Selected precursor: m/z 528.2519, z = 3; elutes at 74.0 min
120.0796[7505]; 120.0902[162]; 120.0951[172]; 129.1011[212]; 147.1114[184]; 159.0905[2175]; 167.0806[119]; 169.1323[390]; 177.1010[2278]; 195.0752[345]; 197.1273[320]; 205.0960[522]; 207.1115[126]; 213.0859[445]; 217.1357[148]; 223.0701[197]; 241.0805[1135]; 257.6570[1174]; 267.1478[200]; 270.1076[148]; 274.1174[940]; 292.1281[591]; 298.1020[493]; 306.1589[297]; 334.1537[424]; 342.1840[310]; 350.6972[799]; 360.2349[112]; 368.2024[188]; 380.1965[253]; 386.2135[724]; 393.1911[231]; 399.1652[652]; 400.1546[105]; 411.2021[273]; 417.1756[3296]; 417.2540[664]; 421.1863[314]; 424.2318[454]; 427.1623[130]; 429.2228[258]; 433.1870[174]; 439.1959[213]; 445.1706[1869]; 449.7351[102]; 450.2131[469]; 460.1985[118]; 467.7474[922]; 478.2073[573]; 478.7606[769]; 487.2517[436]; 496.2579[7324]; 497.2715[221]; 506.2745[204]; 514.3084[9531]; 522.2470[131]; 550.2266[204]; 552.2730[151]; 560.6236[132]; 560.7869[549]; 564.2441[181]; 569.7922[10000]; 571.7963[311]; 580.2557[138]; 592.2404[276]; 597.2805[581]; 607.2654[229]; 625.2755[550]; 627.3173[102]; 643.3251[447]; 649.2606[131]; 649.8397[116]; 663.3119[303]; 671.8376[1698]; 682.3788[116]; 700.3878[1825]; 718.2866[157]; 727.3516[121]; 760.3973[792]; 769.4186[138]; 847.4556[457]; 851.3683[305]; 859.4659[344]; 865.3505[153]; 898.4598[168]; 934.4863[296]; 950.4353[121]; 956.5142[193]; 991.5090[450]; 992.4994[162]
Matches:
  EE[-18.0106]GFFGSFWPGGRK (favoured)
  E[-18.0106]EGFFGSFWPGGRK (outside chance)
Same sequence; the site is what is uncertain.
Observed mass: 1581.734 Da
Ions assigned under the best match:
* 147.1114 = y1
* 360.2349 = y3
* 417.2540 = y4
* 514.3084 = y5
* 257.6570 = y5^2+
* 700.3878 = y6
* 350.6972 = y6^2+
* 847.4556 = y7
* 424.2318 = y7^2+
* 934.4863 = y8
* 467.7474 = y8^2+
* 991.5090 = y9
* 496.2579 = y9^2+
* 569.7922 = y10^2+
* 643.3251 = y11^2+
* 429.2228 = y11^3+
* 671.8376 = y12^2+
* 727.3516 = y13^2+
* 241.0805 = b2
* 298.1020 = b3
* 445.1706 = b4
* 592.2404 = b5
* 649.2606 = b6
* 129.1011 = y1-18
* 342.1840 = y6-17^2+
* 487.2517 = y9-18^2+
* 560.7869 = y10-18^2+
* 223.0701 = b2-18
* 427.1623 = b4-18
* 718.2866 = b7-18
* 865.3505 = b8-18
* 213.0859 = a2
* 270.1076 = a3
* 417.1756 = a4
* 564.2441 = a5
* 522.2470 = prec-18^3+
* 177.1010 = int(GF-28)
* 205.0960 = int(GF)
* 274.1174 = int(FGS-18)
* 292.1281 = int(FGS)
* 306.1589 = int(FW-28)
* 334.1537 = int(FW)
* 368.2024 = int(PGGR)
* 421.1863 = int(SFW)
* 439.1959 = int(FFGS)
* 478.2073 = int(GSFW)
* 120.0796 = F immonium
* 159.0905 = W immonium

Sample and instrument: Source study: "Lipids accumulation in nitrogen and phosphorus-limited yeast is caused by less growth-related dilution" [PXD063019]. The study covers Yarrowia lipolytica and Rhodotorula toruloides. Proteins were proteolysed with trypsin. Dissociation method: HCD.